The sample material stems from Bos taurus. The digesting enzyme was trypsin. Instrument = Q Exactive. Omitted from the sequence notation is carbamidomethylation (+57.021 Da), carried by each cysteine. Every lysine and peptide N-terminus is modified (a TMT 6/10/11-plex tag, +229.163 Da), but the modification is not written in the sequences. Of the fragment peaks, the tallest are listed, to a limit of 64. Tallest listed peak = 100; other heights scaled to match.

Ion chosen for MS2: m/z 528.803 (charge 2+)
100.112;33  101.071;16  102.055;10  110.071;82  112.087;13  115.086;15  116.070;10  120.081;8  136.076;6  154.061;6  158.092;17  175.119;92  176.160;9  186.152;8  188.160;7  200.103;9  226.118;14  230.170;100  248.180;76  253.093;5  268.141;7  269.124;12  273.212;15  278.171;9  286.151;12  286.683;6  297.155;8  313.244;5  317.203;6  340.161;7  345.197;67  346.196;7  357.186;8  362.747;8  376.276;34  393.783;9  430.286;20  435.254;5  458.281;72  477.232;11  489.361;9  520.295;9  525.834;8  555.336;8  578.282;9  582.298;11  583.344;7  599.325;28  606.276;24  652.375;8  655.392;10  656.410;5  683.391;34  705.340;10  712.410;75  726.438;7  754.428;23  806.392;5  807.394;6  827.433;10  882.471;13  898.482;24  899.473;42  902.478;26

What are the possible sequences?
{"DLPQAQR": "high, 99%"}

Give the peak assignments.
y1 at 175.119, y5 at 599.325, y6 at 712.410, b1 at 345.197, b2 at 458.281, b3 at 555.336, b4 at 683.391, b5 at 754.428, y1-17 at 158.092, y2-17 at 286.151, y3-17 at 357.186, y5-17 at 582.298, a1 at 317.203, a2 at 430.286, a5 at 726.438, p-17^2 at 520.295, internal PQA at 297.155, Imm-Q at 101.071, Imm-R-17 at 112.087, whole tag at 230.170

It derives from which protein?
Hemopexin (HPX, Q3SZV7), residues 440 to 446.

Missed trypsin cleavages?
None.